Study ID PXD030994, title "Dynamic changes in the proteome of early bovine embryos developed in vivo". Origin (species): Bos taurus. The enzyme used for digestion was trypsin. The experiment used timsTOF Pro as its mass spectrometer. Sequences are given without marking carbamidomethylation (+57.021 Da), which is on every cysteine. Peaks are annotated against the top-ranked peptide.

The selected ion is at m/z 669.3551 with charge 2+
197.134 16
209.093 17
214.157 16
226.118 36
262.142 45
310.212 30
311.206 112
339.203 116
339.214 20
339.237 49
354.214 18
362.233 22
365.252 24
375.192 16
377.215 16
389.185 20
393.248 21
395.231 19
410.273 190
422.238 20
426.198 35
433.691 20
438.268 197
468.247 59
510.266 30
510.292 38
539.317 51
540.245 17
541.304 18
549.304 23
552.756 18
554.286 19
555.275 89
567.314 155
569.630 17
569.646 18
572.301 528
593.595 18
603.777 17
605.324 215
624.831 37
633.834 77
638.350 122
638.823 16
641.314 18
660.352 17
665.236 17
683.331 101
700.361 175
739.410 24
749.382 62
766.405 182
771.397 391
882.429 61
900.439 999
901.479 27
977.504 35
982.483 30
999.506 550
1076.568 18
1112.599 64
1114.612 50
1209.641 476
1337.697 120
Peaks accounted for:
y_2+ 262.142
y_5+ 572.301
y_6+ 700.361
y_7+ 771.397
y_8+ 900.439
y_9+ 999.506
y_10+ 1112.599
y_11+ 1209.641
y_11++ 605.324
y_12++ 633.834
b_3+ 226.118
b_4+ 339.203
b_5+ 438.268
b_6+ 567.314
b_7+ 638.350
b_8+ 766.405
b_10+ 977.504
b_11+ 1076.568
y_5-H2O+ 554.286
y_5-NH3+ 555.275
y_6-NH3+ 683.331
y_8-H2O+ 882.429
y_9-NH3+ 982.483
y_12-H2O++ 624.831
b_6-H2O+ 549.304
b_8-NH3+ 749.382
a_4+ 311.206
a_5+ 410.273
a_6+ 539.317
p-H2O++ 660.352
p+ 1337.697
internal-PLV 310.212
internal-EAQP 426.198
internal-PLVEA 510.292
Assignment: AGPLVEAQPNVDK (very high)
Molecular formula: C58H96N16O20 | Precursor neutral mass: 1336.696 Da | Residues whose order the peaks leave open: P9-N10, D12-K13